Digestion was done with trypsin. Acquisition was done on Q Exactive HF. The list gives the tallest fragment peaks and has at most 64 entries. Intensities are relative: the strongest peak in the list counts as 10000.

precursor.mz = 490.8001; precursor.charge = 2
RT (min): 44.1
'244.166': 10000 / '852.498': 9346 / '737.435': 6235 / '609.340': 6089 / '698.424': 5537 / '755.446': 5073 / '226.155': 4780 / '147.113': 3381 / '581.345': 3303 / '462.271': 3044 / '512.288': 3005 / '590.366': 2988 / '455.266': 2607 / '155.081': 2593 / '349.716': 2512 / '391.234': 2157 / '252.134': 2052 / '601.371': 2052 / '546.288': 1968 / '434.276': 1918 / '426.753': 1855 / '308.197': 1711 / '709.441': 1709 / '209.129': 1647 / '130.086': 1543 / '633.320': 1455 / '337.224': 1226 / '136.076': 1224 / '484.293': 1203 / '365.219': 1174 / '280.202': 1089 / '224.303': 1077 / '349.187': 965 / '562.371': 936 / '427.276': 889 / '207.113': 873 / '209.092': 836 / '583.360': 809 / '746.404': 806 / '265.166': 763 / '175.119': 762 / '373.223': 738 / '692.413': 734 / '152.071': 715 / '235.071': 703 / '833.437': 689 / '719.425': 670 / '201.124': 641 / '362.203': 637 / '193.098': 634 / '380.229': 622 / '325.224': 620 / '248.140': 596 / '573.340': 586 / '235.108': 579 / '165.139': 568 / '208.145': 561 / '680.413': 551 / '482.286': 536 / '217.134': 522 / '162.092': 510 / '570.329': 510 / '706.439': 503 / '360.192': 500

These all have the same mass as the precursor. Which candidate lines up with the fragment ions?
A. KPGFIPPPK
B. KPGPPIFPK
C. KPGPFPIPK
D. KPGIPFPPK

Candidate B. Matched ions (b and y): 9 for A, 13 for B, 11 for C and 9 for D.

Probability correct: 99%
Fragment matches: 147.113 = y1 | 244.166 = y2 | 391.234 = y3 | 601.371 = y5 | 698.424 = y6 | 349.716 = y6 2+ | 755.446 = y7 | 852.498 = y8 | 426.753 = y8 2+ | 226.155 = b2 | 380.229 = b4 | 590.366 = b6 | 737.435 = b7 | 130.086 = y1-NH3 | 373.223 = y3-H2O | 208.145 = b2-H2O | 209.129 = b2-NH3 | 265.166 = b3-H2O | 573.340 = b6-NH3 | 719.425 = b7-H2O | 562.371 = a6 | 709.441 = a7 | 482.286 = precursor-NH3 2+ | 155.081 = internal PG | 252.134 = internal PGP | 308.197 = internal PPI | 349.187 = internal PGPP | 365.219 = internal GPPI | 455.266 = internal PPIF | 462.271 = internal PGPPI | 609.340 = internal PGPPIF